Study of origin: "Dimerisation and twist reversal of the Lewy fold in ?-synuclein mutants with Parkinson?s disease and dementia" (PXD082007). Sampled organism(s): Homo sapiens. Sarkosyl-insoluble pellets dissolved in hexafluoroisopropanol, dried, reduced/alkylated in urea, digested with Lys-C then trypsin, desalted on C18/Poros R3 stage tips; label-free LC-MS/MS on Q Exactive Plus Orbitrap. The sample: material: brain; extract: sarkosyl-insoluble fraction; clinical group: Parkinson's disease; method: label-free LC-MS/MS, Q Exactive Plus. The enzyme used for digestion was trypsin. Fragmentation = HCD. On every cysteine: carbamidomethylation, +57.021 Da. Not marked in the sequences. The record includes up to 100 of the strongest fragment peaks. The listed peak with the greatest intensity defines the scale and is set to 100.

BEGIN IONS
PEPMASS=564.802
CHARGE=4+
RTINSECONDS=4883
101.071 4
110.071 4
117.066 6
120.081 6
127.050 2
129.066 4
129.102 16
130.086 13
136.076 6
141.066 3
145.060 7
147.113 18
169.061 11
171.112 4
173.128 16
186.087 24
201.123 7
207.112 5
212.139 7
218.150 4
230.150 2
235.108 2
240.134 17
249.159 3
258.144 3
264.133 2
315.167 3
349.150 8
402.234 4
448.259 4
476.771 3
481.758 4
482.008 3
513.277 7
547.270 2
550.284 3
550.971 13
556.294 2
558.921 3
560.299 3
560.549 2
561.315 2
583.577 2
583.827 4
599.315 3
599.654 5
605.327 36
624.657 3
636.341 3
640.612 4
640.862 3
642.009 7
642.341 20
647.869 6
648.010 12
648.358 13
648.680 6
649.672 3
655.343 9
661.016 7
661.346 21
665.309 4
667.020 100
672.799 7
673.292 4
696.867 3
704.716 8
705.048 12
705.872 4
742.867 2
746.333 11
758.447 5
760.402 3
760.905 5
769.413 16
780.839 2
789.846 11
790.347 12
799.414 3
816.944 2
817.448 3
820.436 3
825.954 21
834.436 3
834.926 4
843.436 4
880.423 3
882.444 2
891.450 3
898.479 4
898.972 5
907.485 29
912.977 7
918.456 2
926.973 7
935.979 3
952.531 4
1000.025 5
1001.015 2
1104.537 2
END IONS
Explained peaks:
y1 +K: 147.11
y2 +A: 218.15
y4 +PS: 402.23
y7 +SRI: 758.45
y8++ +H: 448.26
y9 +G: 952.53
y9++: 476.77
y12++ +RSV: 647.87
y14++ +QD: 769.41
y14+++: 513.28
y15++ +I: 825.95
y15+++: 550.97
y16++ +Y: 907.49
y16+++: 605.33
y17+++ +Q: 648.01
y18++ +G: 1000.03
y18+++: 667.02
y19+++ +I: 704.72
b2 +GS: 145.06
b3 +I: 258.14
b4 +G: 315.17
y1-H2O: 129.10
y1-NH3: 130.09
y2-NH3: 201.12
y5-H2O++: 249.16
y13-NH3++: 696.87
y14-H2O++: 760.40
y14-NH3++: 760.91
y15-H2O++: 816.94
y15-NH3++: 817.45
y16-H2O++: 898.48
y16-NH3++: 898.97
b2-H2O: 127.05
b3-H2O: 240.13
a2: 117.07
a3: 230.15
parent-H2O++++: 560.30
parent-NH3++++: 560.55
internal IG: 171.11
internal GQ: 186.09
internal GQY: 349.15
immonium Q: 101.07
immonium H: 110.07
immonium Y: 136.08
y19+++ iso1: 705.05
Assignment: GSIGQYIQDRSVGHSRIPSAK
Certainty: secure
Modified residues: none
Calculated monoisotopic mass: 2255.1771 Da
Source protein: Ubiquitin carboxyl-terminal hydrolase CYLD (CYLD, Q9NQC7)
Organism: Homo sapiens